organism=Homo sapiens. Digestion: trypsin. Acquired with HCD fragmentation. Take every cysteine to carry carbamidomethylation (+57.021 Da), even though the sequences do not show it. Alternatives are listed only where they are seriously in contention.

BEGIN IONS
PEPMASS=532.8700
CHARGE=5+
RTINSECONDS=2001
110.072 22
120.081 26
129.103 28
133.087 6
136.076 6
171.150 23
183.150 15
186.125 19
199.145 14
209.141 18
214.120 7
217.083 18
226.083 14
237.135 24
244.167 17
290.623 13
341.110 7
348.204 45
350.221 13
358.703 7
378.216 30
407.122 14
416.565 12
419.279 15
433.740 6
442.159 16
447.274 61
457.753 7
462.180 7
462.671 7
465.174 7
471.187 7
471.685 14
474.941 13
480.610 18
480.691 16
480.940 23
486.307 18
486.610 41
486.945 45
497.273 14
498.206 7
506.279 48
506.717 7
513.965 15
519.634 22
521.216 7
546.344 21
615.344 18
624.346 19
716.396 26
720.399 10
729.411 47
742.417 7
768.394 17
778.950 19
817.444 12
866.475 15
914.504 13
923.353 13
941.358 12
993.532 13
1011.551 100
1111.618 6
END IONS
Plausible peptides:
- ENDM(+15.99)SPSNNVVPIHVPPTTENKPK (confidence 90%)
PTMs: oxidation on M4
Molecular formula: C113H182N32O40S
Precursor mass error: +8.4 ppm
Bond coverage: 10 of 23
Protein match: Ras-related protein Rab-11A (RAB11A, P62491)
Residues: 186-209
Precursor neutral mass: 2659.314 Da
Order taken from the database: E1-V10, P12-I13, H14-V15, N21-K22, P23-K24
Interpreted peaks: immonium H (110.072) | y1-H2O (129.103) | internal VV-CO (171.150) | internal NV-CO (186.125) | internal VV (199.145) | internal HV-CO (209.141) | internal NV (214.120) | b2-H2O (226.083) | internal HV (237.135) | y2 (244.167) | b3-H2O (341.110) | internal PIH (348.204) | internal IHV (350.221) | y6²⁺ (358.703) | y11³⁺ (416.565) | b4-CH4SO (442.159) | internal VPIH (447.274) | y8²⁺ (457.753) | y4 (486.307) | y13³⁺ (486.610) | y13³⁺ M+1 (486.945) | y9-H2O²⁺ (497.273) | y9²⁺ (506.279) | y14³⁺ (519.634) | y5 (615.344) | y11²⁺ (624.346) | y6 (716.396) | y13²⁺ (729.411) | y14²⁺ (778.950) | y7 (817.444) | y8 (914.504) | b9-CH4SO (941.358) | y9-H2O (993.532) | y9 (1011.551)